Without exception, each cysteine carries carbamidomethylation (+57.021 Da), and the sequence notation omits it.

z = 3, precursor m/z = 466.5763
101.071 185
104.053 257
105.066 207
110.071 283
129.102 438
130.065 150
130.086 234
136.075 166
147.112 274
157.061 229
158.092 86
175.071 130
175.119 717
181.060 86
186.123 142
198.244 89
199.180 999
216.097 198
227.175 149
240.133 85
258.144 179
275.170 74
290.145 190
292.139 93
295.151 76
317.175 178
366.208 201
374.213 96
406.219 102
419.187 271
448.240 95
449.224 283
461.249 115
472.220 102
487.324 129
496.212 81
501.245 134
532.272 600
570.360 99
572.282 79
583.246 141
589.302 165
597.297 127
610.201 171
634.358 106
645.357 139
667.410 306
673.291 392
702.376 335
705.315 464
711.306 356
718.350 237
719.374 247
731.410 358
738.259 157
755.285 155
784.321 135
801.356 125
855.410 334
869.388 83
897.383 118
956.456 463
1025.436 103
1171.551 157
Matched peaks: [(147.112, "y1 +K"), (275.170, "y2 +Q"), (461.249, "y3 +W"), (589.302, "y4 +Q"), (718.350, "y5 +E"), (855.410, "y6 +H"), (956.456, "y7 +T"), (1171.551, "y9 +SQ"), (227.175, "b2 +II"), (129.102, "y1-H2O"), (130.086, "y1-NH3"), (258.144, "y2-NH3"), (572.282, "y4-NH3"), (199.180, "a2"), (496.212, "int QTHE"), (101.071, "Imm-Q"), (110.071, "Imm-H")]
Suggested sequence: IISQTHEQWQK
Chance of being right: 0.99
Formula: C62H96N18O19; Theoretical neutral mass: 1396.7099 Da; Mass error: -2.0 ppm; Share of listed intensity explained: 33%; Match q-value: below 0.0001; Protein: Inorganic pyrophosphatase (A0A3Q0KVG2); Location: 236-246; Neutral mass: 1396.707 Da
Probable second peptide in the scan: QSHCNAGLLEDR [z=3] - y1 175.119, b2 216.097, y2 290.145, y3 419.187, y4 532.272, y5 645.357, y6 702.376, b7 755.285

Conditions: The sample under study is from Schistosoma mansoni. The peptides come from proteins digested with trypsin. The data come from Q Exactive HF.